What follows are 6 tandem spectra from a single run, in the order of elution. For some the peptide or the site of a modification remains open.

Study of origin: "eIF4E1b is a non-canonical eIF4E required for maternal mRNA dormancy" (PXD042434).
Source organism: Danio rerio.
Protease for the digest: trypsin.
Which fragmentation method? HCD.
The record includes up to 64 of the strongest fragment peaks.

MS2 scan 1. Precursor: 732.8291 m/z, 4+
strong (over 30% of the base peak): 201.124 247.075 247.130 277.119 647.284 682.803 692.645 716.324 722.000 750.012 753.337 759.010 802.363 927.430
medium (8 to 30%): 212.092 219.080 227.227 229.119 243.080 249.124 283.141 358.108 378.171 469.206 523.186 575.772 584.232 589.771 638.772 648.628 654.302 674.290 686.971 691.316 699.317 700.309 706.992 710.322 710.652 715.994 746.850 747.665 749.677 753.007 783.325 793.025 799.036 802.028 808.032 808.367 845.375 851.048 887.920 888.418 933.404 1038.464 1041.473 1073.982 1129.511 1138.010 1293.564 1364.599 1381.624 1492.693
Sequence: RNEANNIN[+0.9840]NHDAKPGQGEDAQFEMDI - 60%; else RN[+0.9840]EANNINNHDAKPGQGEDAQFEMDI - 10%; else RNEANN[+0.9840]INNHDAKPGQGEDAQFEMDI - 10%; else RNEAN[+0.9840]NINNHDAKPGQGEDAQFEMDI - 10%
Fragment ions for the first candidate: 219.080 = int MD-28; 229.119 = y2-18; 247.075 = int MD; 247.130 = y2; 249.124 = int FE-28; 277.119 = int FE; 283.141 = int PGQ; 378.171 = y3; 469.206 = int PGQGE; 523.186 = int FEMD; 584.232 = int PGQGED; 589.771 = b10^2+; 638.772 = b11-17^2+; 647.284 = b11^2+; 654.302 = b18^3+; 674.290 = b12-17^2+; 682.803 = b12^2+; 692.645 = b19^3+; 699.317 = b6; 716.324 = b20^3+; 746.850 = b13^2+; 759.010 = b21^3+; 808.032 = b22^3+; 808.367 = b22^3+ M+1; 851.048 = b23^3+; 887.920 = b16^2+; 888.418 = b16^2+ M+1; 927.430 = b8; 1038.464 = b19^2+; 1041.473 = b9; 1073.982 = b20^2+; 1138.010 = b21^2+; 1293.564 = b11; 1364.599 = b12; 1492.693 = b13

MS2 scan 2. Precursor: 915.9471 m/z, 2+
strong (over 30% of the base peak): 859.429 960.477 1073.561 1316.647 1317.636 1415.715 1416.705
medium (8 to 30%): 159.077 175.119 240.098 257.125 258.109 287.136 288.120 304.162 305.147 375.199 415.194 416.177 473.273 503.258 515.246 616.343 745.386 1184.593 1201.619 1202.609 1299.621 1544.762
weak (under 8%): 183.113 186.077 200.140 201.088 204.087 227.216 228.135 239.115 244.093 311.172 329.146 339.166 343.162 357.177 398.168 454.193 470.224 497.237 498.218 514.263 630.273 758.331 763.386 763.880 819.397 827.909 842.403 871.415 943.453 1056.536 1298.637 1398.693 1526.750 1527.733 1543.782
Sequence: SAQ[+0.9840]QVDQLTNELQAER - 75%; else SAQQ[+0.9840]VDQLTNELQAER - 25%
Fragment ions for the first candidate: 159.077 = b2; 175.119 = y1; 200.140 = int QV-28; 201.088 = int AQ[+0.9840]; 228.135 = int QV; 244.093 = int DQ; 258.109 = int Q[+0.9840]Q; 287.136 = y2-17; 288.120 = b3; 304.162 = y2; 329.146 = int AQ[+0.9840]Q; 343.162 = int QVD; 357.177 = int Q[+0.9840]QV; 375.199 = y3; 398.168 = b4-18; 416.177 = b4; 497.237 = b5-18; 498.218 = b5-17; 503.258 = y4; 515.246 = b5; 616.343 = y5; 630.273 = b6; 745.386 = y6; 758.331 = b7; 763.386 = y13-18^2+; 763.880 = y13-17^2+; 827.909 = y14-18^2+; 842.403 = y7-17; 859.429 = y7; 871.415 = b8; 943.453 = y8-17; 960.477 = y8; 1056.536 = y9-17; 1073.561 = y9; 1184.593 = y10-17; 1201.619 = y10; 1298.637 = y11-18; 1299.621 = y11-17; 1316.647 = y11; 1398.693 = y12-17; 1415.715 = y12; 1526.750 = y13-17; 1527.733 = b14; 1543.782 = y13

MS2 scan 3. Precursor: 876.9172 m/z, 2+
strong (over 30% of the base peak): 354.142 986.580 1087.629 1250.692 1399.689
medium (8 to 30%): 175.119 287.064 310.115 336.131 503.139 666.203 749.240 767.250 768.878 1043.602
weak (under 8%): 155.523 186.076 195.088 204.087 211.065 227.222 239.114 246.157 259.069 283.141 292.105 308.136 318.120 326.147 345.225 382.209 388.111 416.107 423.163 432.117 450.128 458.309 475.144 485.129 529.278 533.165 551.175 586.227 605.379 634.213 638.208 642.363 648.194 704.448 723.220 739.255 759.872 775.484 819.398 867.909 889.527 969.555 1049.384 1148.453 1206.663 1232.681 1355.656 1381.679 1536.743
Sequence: N[+0.9840]THC[+45.9877]YTPNAVFIVAR - 90%
Fragment ions: 175.119 = y1; 239.114 = int TH; 246.157 = y2; 259.069 = int HC[+45.9877]-28; 283.141 = int PNA; 287.064 = int HC[+45.9877]; 326.147 = a3; 336.131 = b3-18; 345.225 = y3; 354.142 = b3; 382.209 = int PNAV; 388.111 = int THC[+45.9877]; 450.128 = int HC[+45.9877]Y; 458.309 = y4; 475.144 = a4; 485.129 = b4-18; 503.139 = b4; 529.278 = int PNAVF; 551.175 = int THC[+45.9877]Y; 605.379 = y5; 638.208 = a5; 642.363 = int PNAVFI; 648.194 = b5-18; 666.203 = b5; 704.448 = y6; 739.255 = a6; 749.240 = b6-18; 759.872 = y13-18^2+; 767.250 = b6; 768.878 = y13^2+; 775.484 = y7; 819.398 = y14^2+; 867.909 = prec-18^2+; 889.527 = y8; 969.555 = y9-17; 986.580 = y9; 1049.384 = b9; 1087.629 = y10; 1148.453 = b10; 1232.681 = y11-18; 1250.692 = y11; 1381.679 = y12-18; 1399.689 = y12; 1536.743 = y13

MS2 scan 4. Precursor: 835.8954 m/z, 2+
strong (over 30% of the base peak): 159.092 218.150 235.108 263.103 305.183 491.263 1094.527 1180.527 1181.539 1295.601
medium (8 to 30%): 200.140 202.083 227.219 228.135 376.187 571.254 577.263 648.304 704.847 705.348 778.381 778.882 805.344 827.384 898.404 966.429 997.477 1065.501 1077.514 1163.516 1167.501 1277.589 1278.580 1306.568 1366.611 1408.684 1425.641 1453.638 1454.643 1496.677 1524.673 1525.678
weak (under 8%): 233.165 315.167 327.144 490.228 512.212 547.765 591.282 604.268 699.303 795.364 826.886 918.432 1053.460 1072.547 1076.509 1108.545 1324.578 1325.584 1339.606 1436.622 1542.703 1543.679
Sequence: DFINSPVAQADWSAK with a sodium ion in place of a proton (+21.982 Da) (unlocalised) - 90%
Fragment ions: 159.092 = immonium W; 200.140 = y2-18; 202.083 = int NS; 218.150 = y2; 228.135 = int IN; 235.108 = a2; 263.103 = b2; 305.183 = y3; 315.167 = int INS; 376.187 = b3; 490.228 = b4; 491.263 = y4; 547.765 = y10^2+; 577.263 = b5; 591.282 = y11^2+; 604.268 = int PVAQAD[+21.9819]; 648.304 = y12^2+; 699.303 = y6; 704.847 = y13^2+; 705.348 = y13^2+ M+1; 778.381 = y14^2+; 778.882 = y14^2+ M+1; 826.886 = prec-18^2+; 827.384 = prec-17^2+; 898.404 = y8; 997.477 = y9; 1076.509 = y10-18; 1077.514 = y10-18 M+1; 1094.527 = y10; 1180.527 = b11; 1181.539 = b11 M+1; 1277.589 = y12-18; 1278.580 = y12-17; 1295.601 = y12; 1366.611 = b12; 1408.684 = y13; 1425.641 = a13; 1436.622 = b13-17; 1453.638 = b13; 1454.643 = b13 M+1; 1496.677 = a14; 1524.673 = b14; 1525.678 = b14 M+1

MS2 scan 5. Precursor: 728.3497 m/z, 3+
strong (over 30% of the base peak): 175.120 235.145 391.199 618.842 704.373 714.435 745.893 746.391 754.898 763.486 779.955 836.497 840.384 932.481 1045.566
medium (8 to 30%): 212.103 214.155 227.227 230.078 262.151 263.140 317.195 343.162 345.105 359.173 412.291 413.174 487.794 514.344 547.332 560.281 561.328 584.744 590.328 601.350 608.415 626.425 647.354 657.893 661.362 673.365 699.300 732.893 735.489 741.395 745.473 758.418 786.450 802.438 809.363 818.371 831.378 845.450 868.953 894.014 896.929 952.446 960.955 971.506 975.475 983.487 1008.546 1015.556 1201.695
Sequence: YVQLPADEVDTQLLQDAAR, carrying a calcium ion in place of two protons (+37.947 Da) at an undetermined site - 90%
Fragment ions: 175.120 = y1; 235.145 = a2; 263.140 = b2; 317.195 = y3; 391.199 = b3; 560.281 = y5; 673.365 = y6; 786.450 = y7; 831.378 = y15-18^2+; 840.384 = y15^2+; 896.929 = y16^2+; 952.446 = y17-17^2+; 960.955 = y17^2+; 1015.556 = y9

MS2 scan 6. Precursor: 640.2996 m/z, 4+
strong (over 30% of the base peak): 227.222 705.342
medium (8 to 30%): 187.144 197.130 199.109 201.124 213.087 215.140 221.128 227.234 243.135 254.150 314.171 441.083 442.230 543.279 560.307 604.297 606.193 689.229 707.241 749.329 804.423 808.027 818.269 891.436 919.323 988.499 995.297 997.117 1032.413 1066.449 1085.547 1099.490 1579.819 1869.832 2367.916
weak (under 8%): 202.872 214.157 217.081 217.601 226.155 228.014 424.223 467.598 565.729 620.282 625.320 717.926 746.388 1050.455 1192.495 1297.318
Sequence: TPPC[+45.9877]C[+45.9877]LPDIPGVTSPPSVTVN[+0.9840]NEK - 45%; else TPPC[+45.9877]C[+45.9877]LPDIPGVTSPPSVTVNN[+0.9840]EK - 40%; else something else - 15%
Fragment ions for the first candidate: 199.109 = b2; 254.150 = int PGV; 442.230 = int PGVTS; 543.279 = y10^2+; 604.297 = y5; 606.193 = int PPC[+45.9877]C[+45.9877]L; 689.229 = b6-18; 705.342 = y6; 707.241 = b6; 804.423 = y7; 891.436 = y8; 919.323 = b8; 988.499 = y9; 1032.413 = b9; 1085.547 = y10